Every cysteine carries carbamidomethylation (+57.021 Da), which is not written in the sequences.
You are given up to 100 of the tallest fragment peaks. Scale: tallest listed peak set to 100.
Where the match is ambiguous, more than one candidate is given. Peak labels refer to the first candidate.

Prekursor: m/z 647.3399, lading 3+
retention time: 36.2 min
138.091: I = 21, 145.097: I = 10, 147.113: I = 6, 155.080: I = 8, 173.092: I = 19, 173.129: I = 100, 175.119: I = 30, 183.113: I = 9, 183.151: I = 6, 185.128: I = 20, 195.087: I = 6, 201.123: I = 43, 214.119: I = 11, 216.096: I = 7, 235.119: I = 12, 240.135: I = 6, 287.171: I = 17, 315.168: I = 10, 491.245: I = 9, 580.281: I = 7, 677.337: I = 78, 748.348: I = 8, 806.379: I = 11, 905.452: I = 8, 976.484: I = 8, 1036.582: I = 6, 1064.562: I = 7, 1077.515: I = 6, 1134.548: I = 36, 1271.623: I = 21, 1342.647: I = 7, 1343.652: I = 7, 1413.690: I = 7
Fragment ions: 175.119 [y1 +R], 580.281 [y5], 677.337 [y6 +P], 806.379 [y7 +E], 905.452 [y8 +V], 976.484 [y9 +A], 1077.515 [y10 +T], 1134.548 [y11 +G], 1271.623 [y12 +H], 1342.647 [y13 +A], 1413.690 [y14 +A], 201.123 [b2 +VT], 315.168 [b4 +GG], 183.113 [b2-H2O], 240.135 [b3-H2O], 173.129 [a2], 287.171 [a4], 145.097 [int TA-CO], 155.080 [int PG], 173.092 [int TA], 185.128 [int IA], 195.087 [int HG], 214.119 [int GGV], 216.096 [int TGG], 1343.652 [y13 isotope]
Sequence: VTGGVIAAHGTAVEPGFNSR
Reliability: confident, 99%
Formula: C84H134N26O27; Error: +3.4 ppm; Matched intensity: 87%; Backbone bonds with an ion: 13 of 19; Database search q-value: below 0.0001; Precursor neutral mass: 1938.998 Da; Stretches of unproven order: V1-T2, V5-I6, G16-S19

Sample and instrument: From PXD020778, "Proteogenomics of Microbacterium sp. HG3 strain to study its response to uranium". Source organism: Microbacterium sp. Sample details: strain: HG3. The digest was prepared with trypsin. Instrument for these spectra: Q Exactive HF.